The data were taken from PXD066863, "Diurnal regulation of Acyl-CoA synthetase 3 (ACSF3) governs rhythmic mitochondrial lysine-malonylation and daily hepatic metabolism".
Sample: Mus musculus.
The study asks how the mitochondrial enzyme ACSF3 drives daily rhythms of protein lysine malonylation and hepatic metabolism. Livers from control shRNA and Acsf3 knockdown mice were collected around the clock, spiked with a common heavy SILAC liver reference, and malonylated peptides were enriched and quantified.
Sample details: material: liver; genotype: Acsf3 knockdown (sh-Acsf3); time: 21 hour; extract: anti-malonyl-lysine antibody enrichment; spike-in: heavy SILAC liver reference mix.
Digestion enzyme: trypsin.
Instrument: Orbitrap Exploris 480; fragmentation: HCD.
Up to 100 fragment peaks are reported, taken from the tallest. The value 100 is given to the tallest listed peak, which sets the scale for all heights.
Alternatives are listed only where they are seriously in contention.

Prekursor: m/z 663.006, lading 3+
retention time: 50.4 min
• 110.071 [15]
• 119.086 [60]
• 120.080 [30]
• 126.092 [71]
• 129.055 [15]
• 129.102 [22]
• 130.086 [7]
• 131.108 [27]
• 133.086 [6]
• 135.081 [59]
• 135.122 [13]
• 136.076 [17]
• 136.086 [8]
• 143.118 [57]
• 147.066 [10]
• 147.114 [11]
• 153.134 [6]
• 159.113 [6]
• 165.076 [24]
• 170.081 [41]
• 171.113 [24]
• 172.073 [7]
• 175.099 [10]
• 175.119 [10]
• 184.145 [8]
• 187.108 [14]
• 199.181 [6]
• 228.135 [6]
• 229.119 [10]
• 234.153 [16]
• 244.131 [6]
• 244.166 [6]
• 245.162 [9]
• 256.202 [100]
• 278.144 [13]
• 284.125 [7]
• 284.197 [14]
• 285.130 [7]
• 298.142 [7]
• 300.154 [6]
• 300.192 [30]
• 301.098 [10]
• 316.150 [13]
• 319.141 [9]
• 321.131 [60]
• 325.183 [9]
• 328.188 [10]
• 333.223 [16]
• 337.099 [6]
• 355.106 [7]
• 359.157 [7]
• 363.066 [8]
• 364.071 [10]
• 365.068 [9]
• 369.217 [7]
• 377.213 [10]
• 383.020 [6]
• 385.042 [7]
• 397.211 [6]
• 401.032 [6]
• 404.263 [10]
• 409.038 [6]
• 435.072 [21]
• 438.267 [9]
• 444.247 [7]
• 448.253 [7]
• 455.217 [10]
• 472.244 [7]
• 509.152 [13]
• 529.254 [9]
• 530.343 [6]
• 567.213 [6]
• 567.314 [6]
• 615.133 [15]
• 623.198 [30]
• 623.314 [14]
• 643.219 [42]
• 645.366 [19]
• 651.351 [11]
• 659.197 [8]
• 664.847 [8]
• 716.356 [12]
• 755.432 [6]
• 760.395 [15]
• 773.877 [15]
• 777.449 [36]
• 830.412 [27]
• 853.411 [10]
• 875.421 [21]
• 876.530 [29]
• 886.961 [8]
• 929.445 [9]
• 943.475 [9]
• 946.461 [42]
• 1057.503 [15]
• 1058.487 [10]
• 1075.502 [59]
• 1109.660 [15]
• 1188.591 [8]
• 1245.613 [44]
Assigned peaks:
mz,ion
147.11,y1 +K
530.34,y4 +RLN
645.37,y5 +D
760.40,y6 +D
875.42,y7 +D
946.46,y8 +A
1075.50,y9 +E
1188.59,y10 +I
1245.61,y11 +G
623.31,y11++
716.36,y13++ +SV
773.88,y14++ +D
830.41,y15++ +L
886.96,y16++ +I
328.19,b2 +K(mal)I
129.10,y1-H2O
130.09,y1-NH3
244.13,y2-NH3
929.45,y8-NH3
1057.50,y9-H2O
1058.49,y9-NH3
529.25,y9-H2O++
187.11,a1
300.19,a2
298.14,int LDS-H2O
300.15,int GIE
316.15,int LDS
359.16,int DSVG
Likeliest peptide: K(mal)ILDSVGIEADDDRLNK
Match probability: 0.99
Could also be: n/a
PTMs: malonylation on K1
Theoretical neutral mass: 1985.9906 Da
Intensity explained: 28%
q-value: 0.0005
Species: Mus musculus
Observed mass: 1985.996 Da
Residues whose order the peaks leave open: S5-V6, R14-N16